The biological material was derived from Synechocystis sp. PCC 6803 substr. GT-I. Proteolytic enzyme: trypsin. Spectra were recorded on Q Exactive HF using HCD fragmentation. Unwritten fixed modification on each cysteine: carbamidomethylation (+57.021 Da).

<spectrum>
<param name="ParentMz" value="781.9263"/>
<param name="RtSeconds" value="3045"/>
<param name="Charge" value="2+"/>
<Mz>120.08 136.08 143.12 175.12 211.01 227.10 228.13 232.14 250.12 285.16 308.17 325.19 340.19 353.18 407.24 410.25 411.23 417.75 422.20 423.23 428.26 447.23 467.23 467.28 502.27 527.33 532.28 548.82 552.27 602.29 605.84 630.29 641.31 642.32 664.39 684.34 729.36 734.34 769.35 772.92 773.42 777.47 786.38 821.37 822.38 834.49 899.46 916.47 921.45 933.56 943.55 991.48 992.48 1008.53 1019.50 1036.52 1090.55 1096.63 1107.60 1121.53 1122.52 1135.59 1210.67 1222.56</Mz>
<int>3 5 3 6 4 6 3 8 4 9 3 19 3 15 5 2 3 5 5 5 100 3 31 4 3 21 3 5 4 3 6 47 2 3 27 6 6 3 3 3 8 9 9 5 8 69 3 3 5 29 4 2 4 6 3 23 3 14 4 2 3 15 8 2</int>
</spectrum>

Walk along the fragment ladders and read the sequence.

A precursor at m/z 781.9263 with charge 2+ means a neutral mass of 1561.838 Da.

y ladder, read from the C-terminal end, beginning with water plus a proton (19.018):
y1 175.12: +156.10 = R
y2 232.14: +57.02 = G
y4 428.26: +196.12 = a gap (could be P + V, in either order)
y5 527.33: +99.07 = V
y6 664.39: +137.06 = H
y7 777.47: +113.08 = L/I
y8 834.49: +57.02 = G
y9 933.56: +99.07 = V
y10 1096.63: +163.07 = Y
y11 1210.67: +114.04 = N
Gap between the last y ion and the whole peptide (MH+): 352.18 = an open gap

b fragments, read from the N-terminus, starting with one proton (1.007):
b? 353.18: +352.17 = an open gap
b? 467.23: +114.05 = N
b? 630.29: +163.06 = Y
b? 729.36: +99.07 = V
b? 786.38: +57.02 = G
b? 899.46: +113.08 = L/I
b? 1036.52: +137.06 = H
b? 1135.59: +99.07 = V

These singly charged ions give only part of the sequence: [352.17 Da]NYVGLHV[196.12 Da]GR. I and L are not distinguished.

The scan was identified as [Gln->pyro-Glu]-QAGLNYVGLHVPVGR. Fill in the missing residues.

Gap 352.17 -> [Gln->pyro-Glu]-QAGL (352.175)
Gap 196.12 -> PV (196.121)
The peptide's calculated mass is 1561.837 Da.

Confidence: very high
Labelled peaks: [(136.08, "imm. Y"), (175.12, "y1"), (228.13, "internal LN"), (232.14, "y2"), (285.16, "internal GLN"), (308.17, "internal GLH"), (325.19, "a4"), (353.18, "b4"), (407.24, "internal VGLH"), (410.25, "y4-H2O"), (411.23, "y4-NH3"), (417.75, "y8^2"), (428.26, "y4"), (467.23, "b5"), (467.28, "y9^2"), (527.33, "y5"), (548.82, "y10^2"), (602.29, "a6"), (605.84, "y11^2"), (630.29, "b6"), (664.39, "y6"), (729.36, "b7"), (769.35, "b8-NH3"), (772.92, "precursor-H2O^2"), (773.42, "precursor-NH3^2"), (777.47, "y7"), (786.38, "b8"), (834.49, "y8"), (899.46, "b9"), (933.56, "y9"), (1008.53, "a10"), (1019.50, "b10-NH3"), (1036.52, "b10"), (1096.63, "y10"), (1107.60, "a11"), (1135.59, "b11"), (1210.67, "y11")]